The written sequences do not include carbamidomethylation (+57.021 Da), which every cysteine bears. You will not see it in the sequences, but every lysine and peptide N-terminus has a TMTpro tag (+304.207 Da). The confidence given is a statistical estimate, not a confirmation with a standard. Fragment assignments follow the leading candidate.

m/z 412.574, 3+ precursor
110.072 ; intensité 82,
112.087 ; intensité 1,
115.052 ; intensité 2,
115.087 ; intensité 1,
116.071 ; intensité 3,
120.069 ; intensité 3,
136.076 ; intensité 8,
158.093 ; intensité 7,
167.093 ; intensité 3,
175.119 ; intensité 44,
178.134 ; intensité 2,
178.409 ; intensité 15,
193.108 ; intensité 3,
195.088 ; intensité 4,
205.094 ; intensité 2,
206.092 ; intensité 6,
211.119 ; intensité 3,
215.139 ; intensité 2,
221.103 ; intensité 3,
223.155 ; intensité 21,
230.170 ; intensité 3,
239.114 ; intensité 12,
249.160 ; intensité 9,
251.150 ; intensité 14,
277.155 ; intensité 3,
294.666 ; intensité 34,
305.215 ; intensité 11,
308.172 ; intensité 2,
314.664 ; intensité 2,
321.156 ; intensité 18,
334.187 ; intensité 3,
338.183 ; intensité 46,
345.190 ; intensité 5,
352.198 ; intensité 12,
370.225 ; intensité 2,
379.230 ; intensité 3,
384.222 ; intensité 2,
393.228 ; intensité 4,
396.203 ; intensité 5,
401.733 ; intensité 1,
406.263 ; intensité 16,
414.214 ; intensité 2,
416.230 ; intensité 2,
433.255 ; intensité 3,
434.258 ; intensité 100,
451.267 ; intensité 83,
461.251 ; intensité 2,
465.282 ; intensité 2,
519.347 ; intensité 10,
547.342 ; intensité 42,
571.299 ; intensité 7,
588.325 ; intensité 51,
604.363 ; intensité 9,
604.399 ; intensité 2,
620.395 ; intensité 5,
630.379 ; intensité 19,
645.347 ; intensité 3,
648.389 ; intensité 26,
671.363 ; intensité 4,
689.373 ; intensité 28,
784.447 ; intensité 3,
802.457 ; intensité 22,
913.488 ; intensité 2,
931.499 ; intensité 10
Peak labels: 175.119 is y_1; 338.183 is y_2; 451.267 is y_3; 588.325 is y_4; 294.666 is y_4++; 689.373 is y_5; 345.190 is y_5++; 802.457 is y_6; 401.733 is y_6++; 434.258 is b_1; 547.342 is b_2; 648.389 is b_3; 393.228 is b_4++; 158.093 is y_1-NH3; 321.156 is y_2-NH3; 433.255 is y_3-H2O; 571.299 is y_4-NH3; 671.363 is y_5-H2O; 784.447 is y_6-H2O; 630.379 is b_3-H2O; 384.222 is b_4-H2O++; 406.263 is a_1; 519.347 is a_2; 620.395 is a_3; 211.119 is int TH-CO; 215.139 is int LT; 221.103 is int TH-H2O; 223.155 is int HI-CO; 239.114 is int TH; 249.160 is int IY-CO; 251.150 is int HI; 277.155 is int IY; 334.187 is int LTH-H2O; 352.198 is int LTH; 414.214 is int HIY; 465.282 is int LTHI; 110.072 is imm. H; 112.087 is imm. R-NH3; 136.076 is imm. Y; 305.215 is tag ion
Match: ELTHIYR
Match probability: 99%
Modifications: only the fixed ones
Monoisotopic mass: 1234.6995 Da
Bond coverage: 6 of 6
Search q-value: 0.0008
Protein match: Oxysterol-binding protein 1 (OSBP, P22059)

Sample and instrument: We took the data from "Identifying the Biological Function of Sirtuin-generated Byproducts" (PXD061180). Origin (species): Homo sapiens. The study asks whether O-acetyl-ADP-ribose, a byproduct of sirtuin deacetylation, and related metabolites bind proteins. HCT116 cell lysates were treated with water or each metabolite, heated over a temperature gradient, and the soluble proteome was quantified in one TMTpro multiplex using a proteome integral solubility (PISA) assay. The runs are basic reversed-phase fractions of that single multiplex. The proteins were cleaved with trypsin. Run on Orbitrap Fusion Lumos, fragmented with HCD.